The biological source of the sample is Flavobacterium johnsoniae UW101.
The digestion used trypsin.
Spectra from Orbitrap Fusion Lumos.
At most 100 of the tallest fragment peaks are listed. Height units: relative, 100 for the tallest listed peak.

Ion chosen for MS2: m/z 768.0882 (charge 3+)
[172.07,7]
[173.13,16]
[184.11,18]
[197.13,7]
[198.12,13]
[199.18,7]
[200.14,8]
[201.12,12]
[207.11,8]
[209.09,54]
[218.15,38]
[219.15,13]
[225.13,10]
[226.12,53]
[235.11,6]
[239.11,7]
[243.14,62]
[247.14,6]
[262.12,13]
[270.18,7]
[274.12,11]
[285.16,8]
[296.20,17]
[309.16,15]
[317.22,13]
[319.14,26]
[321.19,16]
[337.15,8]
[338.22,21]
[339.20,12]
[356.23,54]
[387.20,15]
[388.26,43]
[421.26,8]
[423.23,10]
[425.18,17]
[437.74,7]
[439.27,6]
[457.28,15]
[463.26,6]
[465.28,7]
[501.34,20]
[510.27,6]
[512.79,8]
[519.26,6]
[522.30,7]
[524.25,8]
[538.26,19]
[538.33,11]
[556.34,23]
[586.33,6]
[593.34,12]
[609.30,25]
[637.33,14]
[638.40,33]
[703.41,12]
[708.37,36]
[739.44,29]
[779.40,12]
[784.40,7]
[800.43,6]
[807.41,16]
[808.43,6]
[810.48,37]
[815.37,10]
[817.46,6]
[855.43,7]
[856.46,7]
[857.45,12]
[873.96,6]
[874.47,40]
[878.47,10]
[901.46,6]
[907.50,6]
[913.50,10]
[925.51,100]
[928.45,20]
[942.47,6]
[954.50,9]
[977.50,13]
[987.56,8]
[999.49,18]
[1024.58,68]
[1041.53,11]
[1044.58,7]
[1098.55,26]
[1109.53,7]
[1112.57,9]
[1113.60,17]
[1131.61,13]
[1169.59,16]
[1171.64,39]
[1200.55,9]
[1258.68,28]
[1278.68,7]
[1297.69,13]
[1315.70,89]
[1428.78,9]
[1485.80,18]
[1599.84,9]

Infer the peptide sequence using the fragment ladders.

For precursor m/z 768.0882 and charge 3+: neutral mass 2301.243 Da.

y ladder, starting at 19.018 for water plus a proton, read from the C-terminus:
y2 218.15: +199.13 = a gap (could be A + K, in either order)
y3 317.22: +99.07 = V
y4 388.26: +71.04 = A
y5 501.34: +113.08 = L/I
y6 638.40: +137.06 = H
y7 739.44: +101.04 = T
y8 810.48: +71.04 = A
y9 925.51: +115.03 = D
y10 1024.58: +99.07 = V
y11 1171.64: +147.06 = F
y12 1258.68: +87.04 = S
y13 1315.70: +57.02 = G
y14 1428.78: +113.08 = L/I
y15 1485.80: +57.02 = G
y16 1599.84: +114.04 = N
How far from the last y ion to MH+? 702.41 = a gap that this step does not resolve

b series | from N-terminus | start H+ (1.007):
b2 243.14: +242.13 = a gap (could be E + L/I, or K + N, in either order)
b3 356.23: +113.09 = L/I
b4 457.28: +101.05 = T
b5 556.34: +99.06 = V
b6 703.41: +147.07 = F
b7 817.46: +114.05 = N
b8 874.47: +57.01 = G
b9 987.56: +113.09 = L/I
b10 1044.58: +57.02 = G
b11 1131.61: +87.03 = S
b12 1278.68: +147.07 = F

The steps fix [242.13]LTVFNGLGSFVDATHLAV[199.13], where a mass stands for residues that they leave open. Each L may be isoleucine.

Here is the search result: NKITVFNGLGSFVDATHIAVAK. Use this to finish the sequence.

242.13 = NK (calculated 242.138)
199.13 = AK (calculated 199.132)
Whole peptide: calculated 2301.248 Da, measured 2301.243.

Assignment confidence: 99%
Identified fragments: 172.07 = int(NG), 200.14 = y2-H2O, 201.12 = y2-NH3, 207.11 = int(SF-CO), 218.15 = y2, 219.15 = int(VF-CO), 225.13 = b2-H2O, 226.12 = b2-NH3, 235.11 = int(SF), 239.11 = int(TH), 243.14 = b2, 247.14 = int(VF), 262.12 = int(FN), 285.16 = int(NGL), 317.22 = y3, 319.14 = int(FNG), 338.22 = b3-H2O, 339.20 = b3-NH3, 356.23 = b3, 388.26 = y4, 421.26 = int(HIAV), 423.23 = int(ATHI), 425.18 = int(DATH), 437.74 = b8++, 439.27 = b4-H2O, 457.28 = b4, 463.26 = y9++, 501.34 = y5, 512.79 = y10++, 538.33 = b5-H2O, 556.34 = b5, 586.33 = y11++, 638.40 = y6, 703.41 = b6, 739.44 = y7, 800.43 = y16++, 810.48 = y8, 817.46 = b7, 856.46 = b8-H2O, 857.45 = b8-NH3, 873.96 = y17++, 874.47 = b8, 901.46 = b17++, 907.50 = y9-H2O, 925.51 = y9, 987.56 = b9, 1024.58 = y10, 1044.58 = b10, 1113.60 = b11-H2O, 1131.61 = b11, 1171.64 = y11, 1258.68 = y12, 1278.68 = b12, 1297.69 = y13-H2O, 1315.70 = y13, 1428.78 = y14, 1485.80 = y15, 1599.84 = y16